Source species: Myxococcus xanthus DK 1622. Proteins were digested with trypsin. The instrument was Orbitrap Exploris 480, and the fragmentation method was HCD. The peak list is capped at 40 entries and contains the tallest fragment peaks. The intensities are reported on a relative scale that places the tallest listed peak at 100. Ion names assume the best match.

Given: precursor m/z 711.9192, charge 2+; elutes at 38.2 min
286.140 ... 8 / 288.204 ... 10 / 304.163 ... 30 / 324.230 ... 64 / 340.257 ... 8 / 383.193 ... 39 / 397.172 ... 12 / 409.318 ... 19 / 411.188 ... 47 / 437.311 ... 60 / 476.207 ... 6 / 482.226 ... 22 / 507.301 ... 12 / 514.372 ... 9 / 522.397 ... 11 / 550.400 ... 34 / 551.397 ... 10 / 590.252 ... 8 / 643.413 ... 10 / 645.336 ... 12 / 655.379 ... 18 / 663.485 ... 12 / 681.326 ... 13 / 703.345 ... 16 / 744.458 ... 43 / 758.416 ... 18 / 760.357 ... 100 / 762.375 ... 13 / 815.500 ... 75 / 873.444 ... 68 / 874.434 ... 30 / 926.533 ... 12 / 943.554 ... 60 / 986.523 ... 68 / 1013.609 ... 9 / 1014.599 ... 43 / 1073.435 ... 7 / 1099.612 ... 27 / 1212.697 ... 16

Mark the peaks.
y(2) +ER = 304.163, y(4) +GD = 476.207, y(5) +N = 590.252, y(6) +L = 703.345, y(7) +G = 760.357, y(8) +L = 873.444, y(9) +L = 986.523, y(10) +L = 1099.612, y(11) +L = 1212.697, y(12)²⁺ +P = 655.379, b(3) +LPL = 324.230, b(4) +L = 437.311, b(5) +L = 550.400, b(6) +L = 663.485, a(4) = 409.318, int(LLL) = 340.257

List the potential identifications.
LPLLLLGLNGDER
P(correct): 0.99